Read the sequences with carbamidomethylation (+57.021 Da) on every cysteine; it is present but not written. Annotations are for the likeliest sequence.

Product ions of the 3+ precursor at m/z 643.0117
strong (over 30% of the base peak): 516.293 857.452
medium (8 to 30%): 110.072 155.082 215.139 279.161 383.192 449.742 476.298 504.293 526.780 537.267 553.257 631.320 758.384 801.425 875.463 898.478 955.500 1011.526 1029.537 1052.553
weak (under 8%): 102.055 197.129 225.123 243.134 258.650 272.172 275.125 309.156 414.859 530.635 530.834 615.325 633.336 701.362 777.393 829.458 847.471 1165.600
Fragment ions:
| m/z | ion |
|---|---|
| 102.055 | a1 |
| 110.072 | immonium H |
| 155.082 | int PG |
| 197.129 | int VP |
| 215.139 | a2 |
| 225.123 | b2-18 |
| 243.134 | b2 |
| 258.650 | y4^2+ |
| 272.172 | y2 |
| 309.156 | int PGPG |
| 383.192 | int PGLD |
| 449.742 | y8^2+ |
| 504.293 | int PLHGV |
| 516.293 | y4 |
| 526.780 | y10^2+ |
| 537.267 | int PGPGLD |
| 631.320 | y5 |
| 701.362 | b6-18 |
| 758.384 | b7-18 |
| 801.425 | y7 |
| 847.471 | a8 |
| 857.452 | b8-18 |
| 875.463 | b8 |
| 898.478 | y8 |
| 955.500 | y9 |
| 1011.526 | b10-18 |
| 1029.537 | b10 |
| 1052.553 | y10 |
| 1165.600 | b12-18 |
Peptide: ELEPLHGVPGPGLDPFPR
Confidence: 90%
Calculated monoisotopic mass: 1925.9999 Da; Organism: Homo sapiens; Neutral mass: 1926.013 Da; Order not fixed by the main ion series: E1-L2, E3-V8, G12-L13, P15-F16, P17-R18

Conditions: The sample was sourced from Homo sapiens. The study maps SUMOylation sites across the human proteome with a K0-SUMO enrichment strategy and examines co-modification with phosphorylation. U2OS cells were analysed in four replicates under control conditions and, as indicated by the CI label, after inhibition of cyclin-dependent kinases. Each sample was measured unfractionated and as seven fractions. Sample details: strain: U2OS; material: cells; extract: SUMO-modified peptides enriched; method: Q Exactive HF, fractionated; fraction: fraction 4. Fragmentation = HCD.